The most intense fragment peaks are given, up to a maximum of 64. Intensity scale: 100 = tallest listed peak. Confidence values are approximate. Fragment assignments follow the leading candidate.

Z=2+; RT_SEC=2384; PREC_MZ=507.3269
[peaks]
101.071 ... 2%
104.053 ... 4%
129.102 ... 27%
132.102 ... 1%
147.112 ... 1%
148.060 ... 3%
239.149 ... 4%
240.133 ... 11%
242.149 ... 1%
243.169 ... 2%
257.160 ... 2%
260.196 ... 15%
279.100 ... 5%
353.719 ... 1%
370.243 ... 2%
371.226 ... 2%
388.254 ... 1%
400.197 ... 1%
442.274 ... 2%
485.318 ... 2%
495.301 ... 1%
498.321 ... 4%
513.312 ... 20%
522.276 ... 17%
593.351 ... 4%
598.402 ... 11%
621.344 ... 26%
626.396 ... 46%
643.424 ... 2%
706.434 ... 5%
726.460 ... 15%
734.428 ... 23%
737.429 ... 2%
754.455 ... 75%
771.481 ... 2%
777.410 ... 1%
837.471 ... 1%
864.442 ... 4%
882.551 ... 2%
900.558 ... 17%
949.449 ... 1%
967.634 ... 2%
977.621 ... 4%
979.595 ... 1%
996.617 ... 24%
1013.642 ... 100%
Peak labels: y1 +L (132.10) | y2 +K (260.20) | y3 +Q (388.25) | b4 (442.27) | b5 +A (513.31) | b5^2+ (257.16) | b6 +L (626.40) | b7 +Q (754.46) | b8 +K (882.55) | y2-17 (243.17) | y3-18 (370.24) | y3-17 (371.23) | b5-18 (495.30) | b7-17 (737.43) | a5 (485.32) | a6 (598.40) | a7 (726.46) | precursor-18^2+ (498.32) | precursor (1013.64) | imm. Q (101.07)
ID: RLATALQKL [99%]
Mods: none; Elemental formula: C45H84N14O12; Monoisotopic mass: 1012.6393 Da; Precursor error: -0.1 ppm; Precursor neutral mass: 1012.639 Da; Order not fixed by the main ion series: R1-T4

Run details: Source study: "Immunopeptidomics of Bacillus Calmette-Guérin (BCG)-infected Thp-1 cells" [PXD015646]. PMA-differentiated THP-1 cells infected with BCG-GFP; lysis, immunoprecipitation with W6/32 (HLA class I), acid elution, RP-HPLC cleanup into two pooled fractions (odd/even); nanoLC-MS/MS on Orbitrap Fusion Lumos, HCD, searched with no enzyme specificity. Note that the peptides were measured with no protease digestion. For these measurements the instrument was Orbitrap Fusion Lumos.